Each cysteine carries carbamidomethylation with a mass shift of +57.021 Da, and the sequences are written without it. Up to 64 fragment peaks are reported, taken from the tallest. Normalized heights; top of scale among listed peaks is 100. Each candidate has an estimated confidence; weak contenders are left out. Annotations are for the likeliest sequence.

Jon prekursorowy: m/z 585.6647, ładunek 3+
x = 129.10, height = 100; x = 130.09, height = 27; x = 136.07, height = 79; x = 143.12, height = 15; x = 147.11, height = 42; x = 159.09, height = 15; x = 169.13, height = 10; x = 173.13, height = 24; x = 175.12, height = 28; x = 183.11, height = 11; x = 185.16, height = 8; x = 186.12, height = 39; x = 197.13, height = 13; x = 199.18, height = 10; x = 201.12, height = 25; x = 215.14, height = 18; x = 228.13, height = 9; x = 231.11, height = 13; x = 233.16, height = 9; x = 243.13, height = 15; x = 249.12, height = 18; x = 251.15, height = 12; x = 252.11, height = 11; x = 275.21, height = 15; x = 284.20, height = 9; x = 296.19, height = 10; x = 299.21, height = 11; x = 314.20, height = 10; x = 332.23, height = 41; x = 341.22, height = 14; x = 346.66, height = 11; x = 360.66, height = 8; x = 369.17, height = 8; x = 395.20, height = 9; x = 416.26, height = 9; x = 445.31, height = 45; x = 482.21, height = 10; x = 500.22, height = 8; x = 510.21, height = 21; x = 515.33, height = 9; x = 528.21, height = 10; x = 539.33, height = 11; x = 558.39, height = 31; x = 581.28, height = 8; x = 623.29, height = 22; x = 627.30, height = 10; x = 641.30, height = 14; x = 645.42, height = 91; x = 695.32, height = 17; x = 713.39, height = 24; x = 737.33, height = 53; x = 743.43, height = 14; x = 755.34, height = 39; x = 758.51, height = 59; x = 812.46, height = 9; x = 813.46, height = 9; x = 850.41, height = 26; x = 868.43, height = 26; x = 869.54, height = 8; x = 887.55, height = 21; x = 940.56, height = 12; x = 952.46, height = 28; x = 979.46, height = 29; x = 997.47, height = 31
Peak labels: y(1) (147.11); y(2) (275.21); y(3) (332.23); y(4) (445.31); y(5) (558.39); y(6) (645.42); y(7) (758.51); y(8) (887.55); y(14)++ (813.46); b(4) (528.21); b(5) (641.30); b(6) (755.34); b(7) (868.43); b(8) (997.47); y(1)-H2O (129.10); y(1)-NH3 (130.09); y(8)-H2O (869.54); b(4)-H2O (510.21); b(5)-H2O (623.29); b(6)-H2O (737.33); b(6)-H2O++ (369.17); b(7)-H2O (850.41); b(8)-H2O (979.46); a(2) (249.12); a(4) (500.22); internal LS-CO (173.13); internal LS-H2O (183.11); internal GK (186.12); internal LS (201.12); internal LE-CO (215.14); internal IN (228.13); internal LE (243.13); internal HI (251.15); internal NH (252.11); internal LLG (284.20); internal LSL-H2O (296.19); internal LGK (299.21); internal LSL (314.20); internal INL (341.22)
Match: EFNHINLELSLLGKK (very strong, 99%)
Calculated mass: 1753.9727 Da; Precursor mass error: -0.2 ppm; Bonds covered: 12 of 14; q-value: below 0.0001; From protein: Large ribosomal subunit protein uL6 (RPL9, A0A671TGX5); Order not fixed by the main ion series: F2-H4

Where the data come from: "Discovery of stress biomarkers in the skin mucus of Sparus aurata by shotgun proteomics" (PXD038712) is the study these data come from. The sample was obtained from Sparus aurata. Sample conditions: material: skin mucus; treatment: repeated net-handling. The proteins were cleaved with trypsin. The experiment used Q Exactive as its mass spectrometer.